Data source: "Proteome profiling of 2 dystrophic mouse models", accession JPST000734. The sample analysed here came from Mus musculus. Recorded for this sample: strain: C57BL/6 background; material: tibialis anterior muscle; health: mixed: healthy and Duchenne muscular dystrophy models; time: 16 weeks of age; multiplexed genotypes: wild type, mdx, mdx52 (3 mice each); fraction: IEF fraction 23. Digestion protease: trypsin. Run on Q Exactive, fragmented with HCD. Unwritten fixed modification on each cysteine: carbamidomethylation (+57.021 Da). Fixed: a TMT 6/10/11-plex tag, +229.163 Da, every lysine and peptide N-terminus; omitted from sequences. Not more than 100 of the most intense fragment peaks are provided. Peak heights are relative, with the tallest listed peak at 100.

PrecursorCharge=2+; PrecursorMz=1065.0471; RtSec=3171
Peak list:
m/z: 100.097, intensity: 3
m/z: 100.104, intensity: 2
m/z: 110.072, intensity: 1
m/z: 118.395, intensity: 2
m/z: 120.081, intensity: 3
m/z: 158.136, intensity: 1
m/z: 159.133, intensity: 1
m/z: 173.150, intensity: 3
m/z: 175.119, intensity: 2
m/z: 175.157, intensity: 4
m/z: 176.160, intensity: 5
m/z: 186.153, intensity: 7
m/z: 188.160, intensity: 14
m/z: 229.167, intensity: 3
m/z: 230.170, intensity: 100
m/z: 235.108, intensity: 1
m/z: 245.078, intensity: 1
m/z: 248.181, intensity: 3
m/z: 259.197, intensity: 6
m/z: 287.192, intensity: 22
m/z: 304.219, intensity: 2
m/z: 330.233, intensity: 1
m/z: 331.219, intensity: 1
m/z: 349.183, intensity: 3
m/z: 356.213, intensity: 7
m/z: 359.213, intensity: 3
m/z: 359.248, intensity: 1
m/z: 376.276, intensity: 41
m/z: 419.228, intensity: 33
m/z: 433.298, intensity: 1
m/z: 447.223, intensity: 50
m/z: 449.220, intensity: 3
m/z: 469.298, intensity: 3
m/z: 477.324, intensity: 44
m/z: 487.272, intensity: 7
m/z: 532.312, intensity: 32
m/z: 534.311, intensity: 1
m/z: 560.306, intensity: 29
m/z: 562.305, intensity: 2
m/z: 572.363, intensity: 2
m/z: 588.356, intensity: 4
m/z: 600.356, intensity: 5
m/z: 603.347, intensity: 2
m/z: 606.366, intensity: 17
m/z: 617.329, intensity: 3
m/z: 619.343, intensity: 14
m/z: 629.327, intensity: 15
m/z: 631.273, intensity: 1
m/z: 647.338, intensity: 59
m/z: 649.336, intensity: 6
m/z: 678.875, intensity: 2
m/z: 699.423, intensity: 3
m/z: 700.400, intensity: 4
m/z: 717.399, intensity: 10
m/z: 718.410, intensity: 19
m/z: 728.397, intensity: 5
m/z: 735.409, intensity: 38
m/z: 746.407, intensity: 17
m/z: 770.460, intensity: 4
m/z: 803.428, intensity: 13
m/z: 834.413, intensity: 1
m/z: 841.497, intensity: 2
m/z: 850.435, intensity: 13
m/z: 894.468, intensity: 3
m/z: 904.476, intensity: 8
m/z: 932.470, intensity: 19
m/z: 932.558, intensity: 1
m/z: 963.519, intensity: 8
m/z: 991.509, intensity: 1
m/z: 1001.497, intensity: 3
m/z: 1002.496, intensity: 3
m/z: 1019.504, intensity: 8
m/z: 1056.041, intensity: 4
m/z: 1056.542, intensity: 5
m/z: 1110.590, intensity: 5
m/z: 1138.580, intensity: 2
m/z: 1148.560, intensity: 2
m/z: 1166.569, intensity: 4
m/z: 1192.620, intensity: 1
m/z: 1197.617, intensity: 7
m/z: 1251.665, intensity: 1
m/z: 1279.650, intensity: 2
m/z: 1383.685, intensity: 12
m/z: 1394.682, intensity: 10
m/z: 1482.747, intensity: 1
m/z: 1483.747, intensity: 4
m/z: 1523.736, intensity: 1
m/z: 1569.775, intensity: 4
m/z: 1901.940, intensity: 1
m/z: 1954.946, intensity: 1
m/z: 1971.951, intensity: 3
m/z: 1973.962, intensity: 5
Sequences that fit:
#1 GCLSVGESFLDEETK - high
Elemental formula: C86[13C]8H151N19[15N]2O32S | Calculated monoisotopic mass: 2128.0764 Da | Explained intensity: 83% | Backbone bonds with an ion: 14 of 14 | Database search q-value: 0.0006 | Species: Mus musculus | Observed mass: 2128.080 Da | Order not shown by the fragments: none
Fragment matches:
mz,ion
120.081,Imm-F
230.170,intact tag
235.108,internal-SF
245.078,internal-DE
259.197,a1
287.192,b1
359.248,y1-NH3
376.276,y1
419.228,a2
447.223,b2
477.324,y2
532.312,a3
560.306,b3
588.356,y3-H2O
606.366,y3
619.343,a4
629.327,b4-H2O
647.338,b4
717.399,y4-H2O
718.410,a5
728.397,b5-H2O
735.409,y4
746.407,b5
803.428,b6
850.435,y5
904.476,a7
932.470,b7
963.519,y6
991.509,a8
1001.497,b8-H2O
1002.496,b8-H2O 13C
1019.504,b8
1056.041,precursor-H2O++
1056.542,precursor-NH3++
1110.590,y7
1138.580,a9
1148.560,b9-H2O
1166.569,b9
1197.617,y8
1251.665,a10
1279.650,b10
1383.685,y10
1394.682,b11
1482.747,y11
1523.736,b12
1569.775,y12